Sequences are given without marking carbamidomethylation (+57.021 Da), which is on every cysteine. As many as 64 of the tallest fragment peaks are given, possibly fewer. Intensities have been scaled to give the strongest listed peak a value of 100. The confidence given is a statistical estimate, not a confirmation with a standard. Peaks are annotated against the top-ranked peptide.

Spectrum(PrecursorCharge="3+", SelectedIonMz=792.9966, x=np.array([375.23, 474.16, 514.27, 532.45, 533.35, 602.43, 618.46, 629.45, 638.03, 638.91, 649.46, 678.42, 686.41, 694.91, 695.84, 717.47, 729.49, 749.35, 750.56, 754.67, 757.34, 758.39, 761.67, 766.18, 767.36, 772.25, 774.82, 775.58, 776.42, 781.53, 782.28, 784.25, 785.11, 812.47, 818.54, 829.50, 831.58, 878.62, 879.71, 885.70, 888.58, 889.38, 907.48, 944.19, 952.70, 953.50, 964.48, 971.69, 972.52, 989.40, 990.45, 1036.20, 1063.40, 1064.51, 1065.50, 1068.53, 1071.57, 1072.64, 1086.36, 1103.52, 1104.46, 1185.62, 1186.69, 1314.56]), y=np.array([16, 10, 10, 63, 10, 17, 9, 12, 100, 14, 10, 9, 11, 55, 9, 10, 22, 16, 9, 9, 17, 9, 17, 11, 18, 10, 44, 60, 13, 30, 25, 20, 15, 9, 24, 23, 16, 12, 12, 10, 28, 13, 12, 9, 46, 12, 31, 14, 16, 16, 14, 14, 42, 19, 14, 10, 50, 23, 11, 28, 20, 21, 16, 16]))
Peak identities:
  678.42 y(6)
  1063.40 y(9)
  532.45 y(9)^2
  638.03 y(11)^2
  694.91 y(12)^2
  774.82 y(13)^2
  831.58 y(14)^2
  888.58 y(15)^2
  952.70 y(16)^2
  375.23 b(3)
  474.16 b(4)
  602.43 b(5)
  829.50 b(7)
  989.40 b(8)
  1103.52 b(9)
  1314.56 b(11)
  907.48 b(15)^2
  971.69 b(17)^2
  1036.20 b(18)^2
  812.47 b(7)-NH3
  972.52 b(8)-NH3
  1064.51 y(9)+i
  1104.46 b(9)+i
Likeliest peptide: CDVVQNLCNPNPCQNGAECK
Chance of being right: 90%
Monoisotopic mass: 2375.9715 Da; Precursor error: -1.5 ppm; Intensity explained: 48%; Cleavages seen: 12 of 19; Protein match: Neurogenic locus notch-like protein 1 (CGI_10020352, K1QMW2); Protein positions: 25-44; Stretches of unproven order: C1-V3, P10-N11, P12-Q14, G16-A17, C19-K20

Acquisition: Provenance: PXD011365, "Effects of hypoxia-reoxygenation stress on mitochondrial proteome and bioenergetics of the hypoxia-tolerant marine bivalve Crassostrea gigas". Species sampled: Magallana gigas. Recorded for this sample: material: gill mitochondria; extract: phosphoprotein-enriched mitochondrial proteins. The sample was digested using trypsin. Fragment tolerance: 0.5 m/z.